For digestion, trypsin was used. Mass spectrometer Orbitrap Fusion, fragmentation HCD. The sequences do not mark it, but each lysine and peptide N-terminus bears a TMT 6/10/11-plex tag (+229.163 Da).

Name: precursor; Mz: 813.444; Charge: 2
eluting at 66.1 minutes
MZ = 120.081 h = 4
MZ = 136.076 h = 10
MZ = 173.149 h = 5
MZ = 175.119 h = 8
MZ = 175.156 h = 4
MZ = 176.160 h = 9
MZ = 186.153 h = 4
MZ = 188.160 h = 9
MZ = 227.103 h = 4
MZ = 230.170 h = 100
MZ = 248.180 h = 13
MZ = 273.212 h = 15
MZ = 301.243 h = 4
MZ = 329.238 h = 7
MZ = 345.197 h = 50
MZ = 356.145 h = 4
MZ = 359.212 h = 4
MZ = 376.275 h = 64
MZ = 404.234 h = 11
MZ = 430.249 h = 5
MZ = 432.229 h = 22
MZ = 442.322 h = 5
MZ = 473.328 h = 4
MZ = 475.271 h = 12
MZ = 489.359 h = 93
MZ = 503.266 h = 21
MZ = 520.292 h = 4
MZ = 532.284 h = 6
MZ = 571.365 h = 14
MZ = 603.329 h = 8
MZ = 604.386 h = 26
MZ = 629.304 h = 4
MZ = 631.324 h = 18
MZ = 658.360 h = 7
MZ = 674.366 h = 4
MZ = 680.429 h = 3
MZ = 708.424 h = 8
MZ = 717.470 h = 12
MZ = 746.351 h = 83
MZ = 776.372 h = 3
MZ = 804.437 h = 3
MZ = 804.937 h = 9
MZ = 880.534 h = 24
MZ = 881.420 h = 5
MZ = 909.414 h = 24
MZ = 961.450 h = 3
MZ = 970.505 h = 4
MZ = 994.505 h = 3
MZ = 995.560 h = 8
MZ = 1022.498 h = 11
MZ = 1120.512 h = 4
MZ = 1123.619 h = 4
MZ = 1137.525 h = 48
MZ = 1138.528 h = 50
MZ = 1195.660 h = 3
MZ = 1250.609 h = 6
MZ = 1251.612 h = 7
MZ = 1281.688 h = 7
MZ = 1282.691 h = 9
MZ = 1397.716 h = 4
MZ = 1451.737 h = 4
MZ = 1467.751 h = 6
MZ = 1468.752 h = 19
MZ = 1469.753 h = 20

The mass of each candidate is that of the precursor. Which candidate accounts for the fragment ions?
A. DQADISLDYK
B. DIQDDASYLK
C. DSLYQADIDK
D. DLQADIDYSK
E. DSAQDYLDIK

E fits best. Compare the matched b and y ions: 4 for A, 6 for B, 7 for C, 4 for D and 17 for E.

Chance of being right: 99%
Fragment annotation: 376.275 (y1), 489.359 (y2), 604.386 (y3), 717.470 (y4), 880.534 (y5), 995.560 (y6), 1123.619 (y7), 1281.688 (y9), 345.197 (b1), 432.229 (b2), 503.266 (b3), 631.324 (b4), 746.351 (b5), 909.414 (b6), 1022.498 (b7), 1137.525 (b8), 1250.609 (b9), 404.234 (a2), 475.271 (a3), 603.329 (a4), 881.420 (a6), 994.505 (a7), 804.437 (parent-H2O++), 804.937 (parent-NH3++), 136.076 (immonium Y), 230.170 (intact tag), 1138.528 (b8 isotope), 1251.612 (b9 isotope), 1282.691 (y9 isotope)